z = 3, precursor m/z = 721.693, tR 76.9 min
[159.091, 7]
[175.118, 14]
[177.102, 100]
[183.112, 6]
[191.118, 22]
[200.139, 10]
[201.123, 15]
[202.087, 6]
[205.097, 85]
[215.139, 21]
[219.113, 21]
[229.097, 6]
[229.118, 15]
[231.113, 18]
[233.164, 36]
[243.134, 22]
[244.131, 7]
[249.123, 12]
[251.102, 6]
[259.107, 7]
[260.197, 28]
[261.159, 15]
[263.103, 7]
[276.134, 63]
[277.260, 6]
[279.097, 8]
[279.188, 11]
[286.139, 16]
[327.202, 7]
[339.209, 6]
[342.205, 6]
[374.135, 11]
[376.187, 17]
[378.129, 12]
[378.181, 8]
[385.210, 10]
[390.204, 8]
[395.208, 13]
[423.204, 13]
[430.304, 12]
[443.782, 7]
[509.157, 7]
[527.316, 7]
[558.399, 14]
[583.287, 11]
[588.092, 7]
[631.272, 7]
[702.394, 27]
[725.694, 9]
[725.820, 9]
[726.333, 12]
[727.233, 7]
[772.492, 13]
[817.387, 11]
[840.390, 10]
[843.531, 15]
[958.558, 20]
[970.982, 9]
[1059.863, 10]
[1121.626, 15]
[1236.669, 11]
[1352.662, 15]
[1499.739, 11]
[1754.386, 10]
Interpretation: GFAFIEFDDYDAVDKAVLK - 99%
Formula: C102H147N21O31
Calculated monoisotopic mass: 2162.0572 Da
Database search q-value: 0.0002
From protein: RRM domain-containing protein (RRG08_033809, A0AAE0XV53)
Location: 201-219
Taxon: Elysia crispata
Observed mass: 2162.057 Da
Residues the ladder does not order: G1-F2, I5-D9, V13-D14, A16-V17, L18-K19
Fragment assignments: 177.102 (a2) | 205.097 (b2) | 276.134 (b3) | 233.164 (int FI-CO) | 260.197 (y2) | 243.134 (int IE) | 191.118 (int FA-CO) | 219.113 (int FA) | 215.139 (int IE-CO) | 958.558 (y9) | 286.139 (int DAV) | 261.159 (int FI) | 1121.626 (y10) | 843.531 (y8) | 558.399 (y5) | 395.208 (a4) | 423.204 (b4) | 772.492 (y7) | 430.304 (y4) | 378.129 (int FDD) | 200.139 (int KA) | 970.982 (y17-H2O^2+) | 390.204 (int FIE) | 279.097 (int DY) | 244.131 (int DK) | 263.103 (int FD) | 251.102 (int DY-CO)

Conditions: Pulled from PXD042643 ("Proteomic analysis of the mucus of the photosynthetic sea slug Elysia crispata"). Taxonomy: Elysia crispata. Digestion: trypsin. The spectra come from Q Exactive, and fragmentation was by HCD.